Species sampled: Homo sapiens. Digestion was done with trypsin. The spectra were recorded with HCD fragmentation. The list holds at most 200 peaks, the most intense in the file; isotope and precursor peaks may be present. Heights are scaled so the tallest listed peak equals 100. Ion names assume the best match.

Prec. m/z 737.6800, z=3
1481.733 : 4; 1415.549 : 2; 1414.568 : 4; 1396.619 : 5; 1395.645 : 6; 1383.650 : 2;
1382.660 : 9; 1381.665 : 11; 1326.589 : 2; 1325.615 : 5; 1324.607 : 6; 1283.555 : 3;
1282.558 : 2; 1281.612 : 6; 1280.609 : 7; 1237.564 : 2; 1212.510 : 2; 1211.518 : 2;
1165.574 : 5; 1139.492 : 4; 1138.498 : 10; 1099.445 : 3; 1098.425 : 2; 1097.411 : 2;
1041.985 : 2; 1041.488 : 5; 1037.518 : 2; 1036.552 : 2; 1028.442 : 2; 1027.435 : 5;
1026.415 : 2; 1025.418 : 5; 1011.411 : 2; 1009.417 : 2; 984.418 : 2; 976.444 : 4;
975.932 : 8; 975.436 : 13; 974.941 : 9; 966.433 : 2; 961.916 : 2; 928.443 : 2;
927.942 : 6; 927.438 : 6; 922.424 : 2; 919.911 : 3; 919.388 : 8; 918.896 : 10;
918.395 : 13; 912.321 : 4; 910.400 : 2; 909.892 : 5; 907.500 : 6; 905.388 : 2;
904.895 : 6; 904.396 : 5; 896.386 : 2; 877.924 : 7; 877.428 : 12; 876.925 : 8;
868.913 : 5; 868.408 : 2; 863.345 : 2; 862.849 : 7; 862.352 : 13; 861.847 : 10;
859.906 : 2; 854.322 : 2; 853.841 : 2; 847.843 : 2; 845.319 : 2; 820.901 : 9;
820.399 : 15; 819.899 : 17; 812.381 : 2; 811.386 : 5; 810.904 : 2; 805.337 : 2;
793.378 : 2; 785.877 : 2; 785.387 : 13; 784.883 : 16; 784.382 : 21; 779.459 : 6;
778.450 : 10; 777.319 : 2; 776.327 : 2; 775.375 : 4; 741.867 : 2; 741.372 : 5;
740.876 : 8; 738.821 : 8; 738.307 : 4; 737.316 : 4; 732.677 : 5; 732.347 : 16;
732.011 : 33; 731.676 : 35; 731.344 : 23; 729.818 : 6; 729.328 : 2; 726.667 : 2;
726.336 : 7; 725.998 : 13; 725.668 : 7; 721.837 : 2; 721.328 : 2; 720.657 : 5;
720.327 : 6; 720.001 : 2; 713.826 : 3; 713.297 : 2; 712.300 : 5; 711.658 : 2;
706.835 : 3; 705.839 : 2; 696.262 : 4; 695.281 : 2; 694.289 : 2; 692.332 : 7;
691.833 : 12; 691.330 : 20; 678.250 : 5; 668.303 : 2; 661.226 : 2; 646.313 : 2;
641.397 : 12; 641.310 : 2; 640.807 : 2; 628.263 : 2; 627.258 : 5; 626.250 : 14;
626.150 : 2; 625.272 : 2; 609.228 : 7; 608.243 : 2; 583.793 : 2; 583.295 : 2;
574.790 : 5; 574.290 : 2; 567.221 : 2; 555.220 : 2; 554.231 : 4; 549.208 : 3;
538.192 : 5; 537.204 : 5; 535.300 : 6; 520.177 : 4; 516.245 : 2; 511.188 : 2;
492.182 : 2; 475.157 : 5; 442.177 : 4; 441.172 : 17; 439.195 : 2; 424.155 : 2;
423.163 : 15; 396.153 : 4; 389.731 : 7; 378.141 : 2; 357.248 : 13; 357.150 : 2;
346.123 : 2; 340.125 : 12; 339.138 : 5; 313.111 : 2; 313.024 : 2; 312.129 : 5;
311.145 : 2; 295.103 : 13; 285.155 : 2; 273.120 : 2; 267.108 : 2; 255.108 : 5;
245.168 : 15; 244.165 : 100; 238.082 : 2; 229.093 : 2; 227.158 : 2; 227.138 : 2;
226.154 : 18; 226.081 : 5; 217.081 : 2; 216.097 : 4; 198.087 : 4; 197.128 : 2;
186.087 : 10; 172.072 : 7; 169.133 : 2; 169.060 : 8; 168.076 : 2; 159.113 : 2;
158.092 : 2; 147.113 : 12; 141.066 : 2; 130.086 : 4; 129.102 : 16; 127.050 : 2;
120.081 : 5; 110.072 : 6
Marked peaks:
147.11  y1
244.17  y2
357.25  y3
641.40  y6
778.45  y7
389.73  y7++
907.50  y8
1036.55  y9
1165.57  y10
583.30  y10++
1280.61  y11
640.81  y11++
1381.67  y12
691.33  y12++
740.88  y13++
784.38  y14++
819.90  y15++
876.93  y16++
927.44  y17++
1041.49  y20++
186.09  b2
357.15  b4
129.10  y1-H2O
130.09  y1-NH3
226.15  y2-H2O
227.14  y2-NH3
574.29  y10-H2O++
574.79  y10-NH3++
775.38  y14-H2O++
810.90  y15-H2O++
811.39  y15-NH3++
868.41  y16-NH3++
168.08  b2-H2O
169.06  b2-NH3
226.08  b3-NH3
339.14  b4-H2O
340.13  b4-NH3
441.17  b5-NH3
554.23  b6-H2O
555.22  b6-NH3
625.27  b7-H2O
626.25  b7-NH3
712.30  b8-H2O
1027.44  b11-H2O
1414.57  b14-H2O
1415.55  b14-NH3
776.33  b15-H2O++
861.85  b17-H2O++
862.35  b17-NH3++
918.40  b18-H2O++
974.94  b19-H2O++
975.44  b19-NH3++
158.09  a2
731.34  p-H2O+++
731.68  p-NH3+++
172.07  int GN
198.09  int NT-H2O
216.10  int NT
217.08  int TD
229.09  int GGN
255.11  int GNT-H2O
267.11  int EH
273.12  int GNT
285.16  int GNI
346.12  int TDE
378.14  int EEH-H2O
396.15  int EEH
110.07  immonium H
227.16  y2-H2O 13C
245.17  y2 13C
442.18  b5-NH3 13C
583.79  y10++ 13C
627.26  b7-NH3 13C
628.26  b7-NH3 13C2
641.31  y11++ 13C
691.83  y12++ 13C
692.33  y12++ 13C2
732.01  p-NH3+++ 13C
732.35  p-NH3+++ 13C2
732.68  p-NH3+++ 13C3
741.37  y13++ 13C
741.87  y13++ 13C2
779.46  y7 13C
784.88  y14++ 13C
785.39  y14++ 13C2
820.40  y15++ 13C
820.90  y15++ 13C2
862.85  b17-NH3++ 13C
863.35  b17-NH3++ 13C2
868.91  y16-NH3++ 13C
877.43  y16++ 13C
877.92  y16++ 13C2
918.90  b18-H2O++ 13C
927.94  y17++ 13C
928.44  y17++ 13C2
975.93  b19-NH3++ 13C
1028.44  b11-H2O 13C
1041.99  y20++ 13C
1281.61  y11 13C
1382.66  y12 13C
Likeliest peptide: QGGNTNASVTDEEEHGNILPK isolated at M+1
Confidence: high
PTMs: none
Chemical formula: C90H144N28O37
Calculated mass: 2209.0247 Da
Intensity explained: 71%
Cleavages seen: 17 of 20
Observed mass: 2210.018 Da (M+1 peak)
Order not shown by the fragments: G3-N4, G16-I18